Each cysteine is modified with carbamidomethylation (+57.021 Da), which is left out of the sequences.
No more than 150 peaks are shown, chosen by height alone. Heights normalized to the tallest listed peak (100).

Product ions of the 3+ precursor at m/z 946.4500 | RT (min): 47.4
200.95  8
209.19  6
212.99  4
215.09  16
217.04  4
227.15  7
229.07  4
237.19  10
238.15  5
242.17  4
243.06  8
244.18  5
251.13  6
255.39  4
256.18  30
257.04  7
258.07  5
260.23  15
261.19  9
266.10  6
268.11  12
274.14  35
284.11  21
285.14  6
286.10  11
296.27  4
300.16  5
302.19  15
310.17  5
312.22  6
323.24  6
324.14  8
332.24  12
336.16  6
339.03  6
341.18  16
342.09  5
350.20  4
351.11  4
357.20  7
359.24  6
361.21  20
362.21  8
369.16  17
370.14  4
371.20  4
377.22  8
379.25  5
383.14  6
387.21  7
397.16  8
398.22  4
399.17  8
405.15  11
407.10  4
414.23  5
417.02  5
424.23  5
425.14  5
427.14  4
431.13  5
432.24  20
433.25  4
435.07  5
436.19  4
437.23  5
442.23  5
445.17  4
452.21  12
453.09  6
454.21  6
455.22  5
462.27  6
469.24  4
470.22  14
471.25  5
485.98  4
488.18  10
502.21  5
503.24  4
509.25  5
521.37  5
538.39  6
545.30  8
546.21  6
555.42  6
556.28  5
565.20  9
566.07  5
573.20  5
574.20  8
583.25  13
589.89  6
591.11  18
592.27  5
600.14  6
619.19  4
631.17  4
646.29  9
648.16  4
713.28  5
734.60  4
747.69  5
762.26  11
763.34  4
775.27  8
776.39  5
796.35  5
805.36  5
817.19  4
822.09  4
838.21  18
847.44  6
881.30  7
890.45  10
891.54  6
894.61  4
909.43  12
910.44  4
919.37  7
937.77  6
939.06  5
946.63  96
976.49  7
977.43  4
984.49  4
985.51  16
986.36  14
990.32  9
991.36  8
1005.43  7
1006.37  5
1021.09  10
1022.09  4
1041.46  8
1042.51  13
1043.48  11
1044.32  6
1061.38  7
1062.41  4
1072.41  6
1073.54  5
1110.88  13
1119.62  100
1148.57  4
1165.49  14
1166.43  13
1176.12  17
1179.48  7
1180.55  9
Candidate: GESITIPVAHGEGNFYCDDETLATLK - 0.99
Molecular formula: C123H189N31O44S | Mass error: +2.0 ppm | Intensity explained: 21% | Protein's organism: Bacillus subtilis | Neutral mass: 2836.328 Da
Fragment annotation:
b3	274.14
b3-H2O	256.18
y4	432.24
y3	361.21
b4-H2O	369.16
y17^2	985.51
y2	260.23
b5-H2O	470.22
y10	1165.49
b6-H2O or y10^2	583.25
y10 isotope	1166.43
y18^2	1021.09
y8	890.45
b5	488.18
y6	646.29
y5	545.30
b4	387.21
y8 isotope	891.54
b5-H2O isotope	471.25
y4 isotope	433.25
b4-H2O isotope	370.14

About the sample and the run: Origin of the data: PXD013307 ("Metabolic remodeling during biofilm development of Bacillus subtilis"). The sample originates from Bacillus subtilis subsp. subtilis NCIB 3610 = ATCC 6051 = DSM 10. Conditions of this sample: strain: NCIB 3610; material: pellicle biofilm cells; time: 32 h. Digestion enzyme: trypsin. The method of fragmentation was HCD. MS2 resolution: low (0.5 m/z tolerance).